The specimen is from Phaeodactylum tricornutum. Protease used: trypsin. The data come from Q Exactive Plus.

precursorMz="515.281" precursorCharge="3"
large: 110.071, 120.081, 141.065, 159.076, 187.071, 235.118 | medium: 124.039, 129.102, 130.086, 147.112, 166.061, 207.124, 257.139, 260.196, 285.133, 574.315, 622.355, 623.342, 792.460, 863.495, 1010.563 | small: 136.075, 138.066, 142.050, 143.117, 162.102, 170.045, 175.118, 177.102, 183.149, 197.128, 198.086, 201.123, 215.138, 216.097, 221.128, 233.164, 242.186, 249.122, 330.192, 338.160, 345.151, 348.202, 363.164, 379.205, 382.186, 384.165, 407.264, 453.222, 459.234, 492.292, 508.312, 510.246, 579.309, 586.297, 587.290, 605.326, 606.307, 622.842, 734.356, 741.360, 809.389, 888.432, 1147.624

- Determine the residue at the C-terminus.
  That is lysine (K).

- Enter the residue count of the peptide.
  14 residues in total.

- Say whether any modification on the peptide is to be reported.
  Nope.

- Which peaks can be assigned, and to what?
  110.071: immonium H | 120.081: immonium F | 129.102: y1-H2O | 130.086: y1-NH3 | 147.112: y1 | 159.076: a2 | 187.071: b2 | 198.086: int NT-H2O | 207.124: int PH-CO | 216.097: int NT | 221.128: int TF-CO | 235.118: int PH | 242.186: y2-H2O | 249.122: int TF | 257.139: int HF-CO | 260.196: y2 | 285.133: int HF | 348.202: int LPH | 363.164: int NTF | 382.186: int PHF | 407.264: y3 | 453.222: int PHFA | 508.312: y4 | 510.246: b10-NH3++ | 574.315: y10++ | 605.326: y5-NH3 | 622.355: y5 | 622.842: y11++ | 734.356: b7-H2O | 792.460: y7 | 809.389: b8 | 863.495: y8 | 1010.563: y9 | 1147.624: y10

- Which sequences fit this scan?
  GELPHFAGINTFLK, very strong